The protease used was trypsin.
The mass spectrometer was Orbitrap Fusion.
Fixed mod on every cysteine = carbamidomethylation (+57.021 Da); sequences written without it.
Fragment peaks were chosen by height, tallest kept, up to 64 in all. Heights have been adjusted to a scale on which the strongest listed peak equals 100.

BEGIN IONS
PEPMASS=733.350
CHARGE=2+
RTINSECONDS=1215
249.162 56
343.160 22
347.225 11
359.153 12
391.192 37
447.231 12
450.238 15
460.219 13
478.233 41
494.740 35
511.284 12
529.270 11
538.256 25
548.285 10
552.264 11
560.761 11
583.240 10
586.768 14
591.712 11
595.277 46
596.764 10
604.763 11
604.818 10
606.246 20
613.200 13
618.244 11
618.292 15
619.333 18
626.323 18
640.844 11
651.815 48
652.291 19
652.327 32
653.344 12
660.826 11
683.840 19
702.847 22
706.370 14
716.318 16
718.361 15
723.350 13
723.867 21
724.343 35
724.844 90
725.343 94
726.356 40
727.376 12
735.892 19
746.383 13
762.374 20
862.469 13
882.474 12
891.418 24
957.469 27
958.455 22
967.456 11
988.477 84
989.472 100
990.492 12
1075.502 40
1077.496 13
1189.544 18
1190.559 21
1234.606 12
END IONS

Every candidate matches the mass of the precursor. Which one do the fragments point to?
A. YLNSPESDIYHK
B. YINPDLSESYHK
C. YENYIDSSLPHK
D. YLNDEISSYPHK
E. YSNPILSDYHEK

A fits best. A count of matched b and y ions gives 12 for A, 7 for B, 1 for C, 7 for D and 3 for E.

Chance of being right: 0.99
What each peak is: 249.162 (a2); 391.192 (b3); 447.231 (y3); 460.219 (b4-H2O); 478.233 (b4); 494.740 (y8²⁺); 538.256 (y9²⁺); 586.768 (y10-NH3²⁺); 595.277 (y10²⁺); 651.815 (y11²⁺); 724.343 (p-H2O²⁺); 724.844 (p-NH3²⁺); 725.343 (p-NH3²⁺+i); 762.374 (y6); 891.418 (y7); 988.477 (y8); 989.472 (y8+i); 1075.502 (y9); 1189.544 (y10)